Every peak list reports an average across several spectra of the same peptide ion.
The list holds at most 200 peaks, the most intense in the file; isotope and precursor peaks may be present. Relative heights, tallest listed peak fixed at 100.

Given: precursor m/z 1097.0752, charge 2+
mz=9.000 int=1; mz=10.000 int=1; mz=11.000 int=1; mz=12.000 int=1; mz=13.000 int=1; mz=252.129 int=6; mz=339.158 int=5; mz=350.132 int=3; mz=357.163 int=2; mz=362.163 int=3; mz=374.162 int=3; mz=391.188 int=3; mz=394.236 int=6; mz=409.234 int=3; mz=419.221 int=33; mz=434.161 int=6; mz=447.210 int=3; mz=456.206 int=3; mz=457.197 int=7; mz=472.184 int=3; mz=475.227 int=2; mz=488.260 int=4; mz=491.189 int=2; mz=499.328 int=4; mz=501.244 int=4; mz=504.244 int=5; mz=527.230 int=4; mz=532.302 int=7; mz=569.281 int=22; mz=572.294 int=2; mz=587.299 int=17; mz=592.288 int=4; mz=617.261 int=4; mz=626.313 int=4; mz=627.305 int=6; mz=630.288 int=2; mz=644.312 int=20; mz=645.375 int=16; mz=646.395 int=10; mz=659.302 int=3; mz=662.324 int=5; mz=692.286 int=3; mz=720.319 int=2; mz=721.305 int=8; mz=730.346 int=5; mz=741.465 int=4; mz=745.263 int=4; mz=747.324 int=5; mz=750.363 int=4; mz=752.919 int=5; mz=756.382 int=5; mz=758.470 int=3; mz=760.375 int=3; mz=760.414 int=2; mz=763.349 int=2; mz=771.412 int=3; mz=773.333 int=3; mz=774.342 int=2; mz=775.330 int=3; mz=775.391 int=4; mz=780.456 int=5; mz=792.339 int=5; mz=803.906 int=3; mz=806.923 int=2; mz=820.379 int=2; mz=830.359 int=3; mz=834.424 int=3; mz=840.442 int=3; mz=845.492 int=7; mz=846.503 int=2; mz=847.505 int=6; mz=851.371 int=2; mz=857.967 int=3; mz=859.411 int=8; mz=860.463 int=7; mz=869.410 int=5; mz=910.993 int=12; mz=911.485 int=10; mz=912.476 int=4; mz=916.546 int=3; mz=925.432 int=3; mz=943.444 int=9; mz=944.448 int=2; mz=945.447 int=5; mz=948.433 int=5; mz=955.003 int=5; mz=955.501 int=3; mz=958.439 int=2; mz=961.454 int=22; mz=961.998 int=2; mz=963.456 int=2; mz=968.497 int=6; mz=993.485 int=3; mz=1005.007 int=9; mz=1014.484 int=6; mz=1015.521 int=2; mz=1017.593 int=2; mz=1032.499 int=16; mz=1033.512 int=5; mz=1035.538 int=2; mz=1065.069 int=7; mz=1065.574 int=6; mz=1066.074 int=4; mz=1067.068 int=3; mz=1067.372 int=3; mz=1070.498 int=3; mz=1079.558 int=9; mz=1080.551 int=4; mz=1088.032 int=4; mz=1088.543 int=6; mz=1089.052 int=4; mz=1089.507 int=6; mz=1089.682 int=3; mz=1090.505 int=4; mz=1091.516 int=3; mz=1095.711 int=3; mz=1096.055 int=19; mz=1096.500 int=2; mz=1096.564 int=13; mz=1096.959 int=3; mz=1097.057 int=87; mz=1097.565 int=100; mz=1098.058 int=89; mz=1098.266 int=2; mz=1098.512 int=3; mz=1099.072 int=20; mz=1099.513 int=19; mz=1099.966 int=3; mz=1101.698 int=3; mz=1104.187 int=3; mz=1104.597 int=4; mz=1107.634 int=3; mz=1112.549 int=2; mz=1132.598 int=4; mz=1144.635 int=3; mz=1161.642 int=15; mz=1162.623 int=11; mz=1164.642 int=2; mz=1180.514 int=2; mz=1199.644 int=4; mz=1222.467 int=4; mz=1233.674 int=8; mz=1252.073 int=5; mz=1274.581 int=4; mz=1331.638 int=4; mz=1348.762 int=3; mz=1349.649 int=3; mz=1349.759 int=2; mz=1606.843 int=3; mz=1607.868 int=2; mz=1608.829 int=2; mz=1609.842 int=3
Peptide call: ADVSTIGM(+15.99)GIAGSTASIILGGGTK (prob. 99%)
PTMs: oxidation on M8; Formula: C92H161N25O34S; Explained intensity: 58%; Order not fixed by the main ion series: A1-S4, M8-I10, G20-K24
Ions assigned: 1097.565 [parent²⁺ M+1], 1098.058 [parent²⁺ M+2], 1097.057 [parent²⁺], 419.221 [y5], 569.281 [b6-H2O], 961.454 [b10], 644.312 [b7], 587.299 [b6], 1032.499 [b11], 645.375 [y7], 1161.642 [y13], 910.993 [y20²⁺], 911.485 [y20²⁺ M+1], 943.444 [b10-H2O], 860.463 [y19²⁺], 845.492 [y9], 532.302 [y6], 1065.069 [parent-CH4SO²⁺], 1088.543 [parent-NH3²⁺], 1065.574 [parent-CH4SO²⁺ M+1], 968.497 [b11-CH4SO], 1014.484 [b11-H2O], 1089.507 [b12], 1033.512 [b11 M+1], 626.313 [b7-H2O], 775.391 [y17²⁺], 1104.597 [y12], 1088.032 [parent-H2O²⁺], 1066.074 [parent-CH4SO²⁺ M+2], 1090.505 [b12 M+1], 1089.052 [parent-NH3²⁺ M+1], 741.465 [y8-NH3], 1606.843 [y18], 916.546 [y10], 803.906 [y18²⁺], 456.206 [b5-H2O], 830.359 [b9-H2O], 1144.635 [y13-NH3], 758.470 [y8], 1091.516 [b12 M+2], 773.333 [b8-H2O], 1017.593 [y11], 1112.549 [b13-CH4SO], 774.342 [b8-H2O M+1], 572.294 [y13-H2O²⁺], 944.448 [b10-H2O M+1], 846.503 [y9 M+1], 1607.868 [y18 M+1]

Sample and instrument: The sample originates from Zea mays. The spectra were recorded with CID fragmentation.